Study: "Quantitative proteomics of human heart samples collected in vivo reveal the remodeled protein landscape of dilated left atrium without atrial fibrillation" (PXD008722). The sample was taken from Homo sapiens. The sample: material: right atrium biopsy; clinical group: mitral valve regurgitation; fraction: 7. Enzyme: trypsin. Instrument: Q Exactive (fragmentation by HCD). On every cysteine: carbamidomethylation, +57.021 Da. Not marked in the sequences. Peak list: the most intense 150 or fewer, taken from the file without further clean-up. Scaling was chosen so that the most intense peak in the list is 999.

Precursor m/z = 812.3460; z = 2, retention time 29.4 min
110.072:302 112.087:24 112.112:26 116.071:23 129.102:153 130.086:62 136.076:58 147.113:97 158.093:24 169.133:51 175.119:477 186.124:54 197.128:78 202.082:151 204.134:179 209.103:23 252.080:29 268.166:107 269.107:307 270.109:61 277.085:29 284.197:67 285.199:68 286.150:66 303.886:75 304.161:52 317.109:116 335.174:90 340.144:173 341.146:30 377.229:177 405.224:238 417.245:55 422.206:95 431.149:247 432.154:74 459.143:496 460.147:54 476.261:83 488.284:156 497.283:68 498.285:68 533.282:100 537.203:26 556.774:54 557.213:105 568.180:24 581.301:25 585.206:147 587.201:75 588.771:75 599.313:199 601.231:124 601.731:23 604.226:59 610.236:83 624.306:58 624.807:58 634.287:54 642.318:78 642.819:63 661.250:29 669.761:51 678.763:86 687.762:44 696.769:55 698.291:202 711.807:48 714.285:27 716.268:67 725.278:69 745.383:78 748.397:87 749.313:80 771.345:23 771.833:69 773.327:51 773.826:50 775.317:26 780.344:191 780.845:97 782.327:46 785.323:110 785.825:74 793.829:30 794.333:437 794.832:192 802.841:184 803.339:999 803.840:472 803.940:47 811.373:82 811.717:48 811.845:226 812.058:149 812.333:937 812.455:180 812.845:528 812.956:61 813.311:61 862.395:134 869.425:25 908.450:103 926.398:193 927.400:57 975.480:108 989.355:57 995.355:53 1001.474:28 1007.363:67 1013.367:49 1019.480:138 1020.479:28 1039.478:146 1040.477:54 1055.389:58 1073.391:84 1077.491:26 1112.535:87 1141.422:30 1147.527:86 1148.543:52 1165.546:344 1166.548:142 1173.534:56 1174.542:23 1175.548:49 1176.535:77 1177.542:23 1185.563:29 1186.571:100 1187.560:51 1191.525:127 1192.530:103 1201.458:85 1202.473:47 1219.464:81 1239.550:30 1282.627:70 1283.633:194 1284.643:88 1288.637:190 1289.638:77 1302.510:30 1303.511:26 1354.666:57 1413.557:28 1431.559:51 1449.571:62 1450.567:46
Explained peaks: y1 +K = 147.113, y2 +G = 204.134, y3 +M = 335.174, y4 +S = 422.206, y9 = 1039.478, y10 +H = 1176.535, y10^2+ = 588.771, y12^2+ +DM = 711.807, b2 +NS = 202.082, b3 +D = 317.109, b5 +MH = 585.206, b6 +L = 698.291, b8 +LD = 926.398, y1-H2O = 129.102, y1-NH3 = 130.086, y2-H2O = 186.124, y6-CH4SO = 634.287, y7-CH4SO = 749.313, y8-CH4SO = 862.395, y9-CH4SO = 975.480, y10-CH4SO = 1112.535, y10-CH4SO^2+ = 556.774, b5-NH3 = 568.180, a5 = 557.213, precursor-CH4SO^2+ = 780.344, precursor-H2O^2+ = 803.339, imm(H) = 110.072, precursor-CH4SO^2+ 13C = 780.845, precursor-H2O^2+ 13C = 803.840, b8 13C = 927.400, y9 13C = 1040.477, y10 13C = 1177.542
Call: NSDMHLLDM[Oxidation]ESMGK
Probability correct: 0.99
Monoisotopic mass: 1622.6739 Da
Precursor error: +2.2 ppm
Source protein: Rab GTPase-activating protein 1-like (RABGAP1L, Q5R372)
Protein positions: 343-356
Organism: Homo sapiens
Measured neutral mass: 1622.677 Da